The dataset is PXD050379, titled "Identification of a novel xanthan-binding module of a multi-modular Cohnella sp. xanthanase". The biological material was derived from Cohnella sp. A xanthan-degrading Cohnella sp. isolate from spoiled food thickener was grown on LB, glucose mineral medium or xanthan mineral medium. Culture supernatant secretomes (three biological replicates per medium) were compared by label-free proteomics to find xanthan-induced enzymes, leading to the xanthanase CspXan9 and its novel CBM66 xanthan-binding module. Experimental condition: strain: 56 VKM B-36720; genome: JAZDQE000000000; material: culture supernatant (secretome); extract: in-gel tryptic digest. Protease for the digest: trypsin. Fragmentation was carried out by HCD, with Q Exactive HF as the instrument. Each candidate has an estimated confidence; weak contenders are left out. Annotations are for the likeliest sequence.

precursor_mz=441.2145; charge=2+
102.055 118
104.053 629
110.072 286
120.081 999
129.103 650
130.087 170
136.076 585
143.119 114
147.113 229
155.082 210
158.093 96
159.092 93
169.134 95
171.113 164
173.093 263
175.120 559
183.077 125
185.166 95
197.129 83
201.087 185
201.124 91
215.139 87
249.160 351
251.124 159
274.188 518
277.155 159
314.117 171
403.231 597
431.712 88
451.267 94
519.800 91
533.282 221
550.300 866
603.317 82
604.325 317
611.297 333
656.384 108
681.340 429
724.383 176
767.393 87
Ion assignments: 102.055 is a1, 104.053 is imm M, 120.081 is imm F, 158.093 is y1-NH3, 173.093 is a2, 175.120 is y1, 183.077 is b2-H2O, 201.087 is b2, 274.188 is y2, 314.117 is b3-H2O, 403.231 is y3, 550.300 is y4, 681.340 is y5
Assignment: EAMFEVR (very high, 99%)
Mods: none | Formula: C38H60N10O12S | Explained intensity: 52% | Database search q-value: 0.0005 | Residues the ladder does not order: E1-A2